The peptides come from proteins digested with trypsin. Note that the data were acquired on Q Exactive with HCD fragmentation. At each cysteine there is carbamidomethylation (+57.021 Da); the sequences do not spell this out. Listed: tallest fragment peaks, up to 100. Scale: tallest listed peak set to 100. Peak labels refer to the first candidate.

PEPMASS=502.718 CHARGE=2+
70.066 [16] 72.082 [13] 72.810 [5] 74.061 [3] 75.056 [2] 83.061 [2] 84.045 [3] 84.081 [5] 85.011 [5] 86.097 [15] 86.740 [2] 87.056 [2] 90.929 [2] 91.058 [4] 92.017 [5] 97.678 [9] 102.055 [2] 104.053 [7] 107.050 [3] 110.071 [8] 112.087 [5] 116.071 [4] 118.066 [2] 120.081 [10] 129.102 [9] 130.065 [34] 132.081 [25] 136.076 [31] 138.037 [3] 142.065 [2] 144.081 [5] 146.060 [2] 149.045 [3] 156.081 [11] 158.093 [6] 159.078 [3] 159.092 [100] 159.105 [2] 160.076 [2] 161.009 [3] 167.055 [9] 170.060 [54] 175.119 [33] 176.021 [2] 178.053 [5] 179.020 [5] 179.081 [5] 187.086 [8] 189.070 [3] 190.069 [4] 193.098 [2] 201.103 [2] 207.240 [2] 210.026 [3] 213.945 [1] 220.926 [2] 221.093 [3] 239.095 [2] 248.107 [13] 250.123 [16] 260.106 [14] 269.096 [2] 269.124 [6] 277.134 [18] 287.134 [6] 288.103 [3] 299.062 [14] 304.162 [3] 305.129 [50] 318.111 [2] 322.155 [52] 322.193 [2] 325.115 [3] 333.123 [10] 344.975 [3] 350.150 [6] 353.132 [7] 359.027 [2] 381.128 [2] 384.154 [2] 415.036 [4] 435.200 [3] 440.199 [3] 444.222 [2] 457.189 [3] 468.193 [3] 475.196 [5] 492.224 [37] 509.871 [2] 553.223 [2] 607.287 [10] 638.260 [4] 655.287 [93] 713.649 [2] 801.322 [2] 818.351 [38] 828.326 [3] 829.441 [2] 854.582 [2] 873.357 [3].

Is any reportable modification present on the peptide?
Nope.

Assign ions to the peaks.
imm(E-H2O) (84.045); imm(E) (102.055); imm(M) (104.053); imm(R-NH3) (112.087); imm(Y) (136.076); y1-NH3 (158.093); imm(W) (159.092); y1 (175.119); internal GM (189.070); internal YG-CO (193.098); internal YG (221.093); y2-NH3 (287.134); y2 (304.162); internal GME (318.111); a2 (322.155); b2 (350.150); internal YYG (384.154); y3 (435.200); y4-NH3 (475.196); y4 (492.224); y5-NH3 (638.260); y5 (655.287); y6-NH3 (801.322); y6 (818.351)

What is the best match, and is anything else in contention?
- WYYGMER (prob. 99%)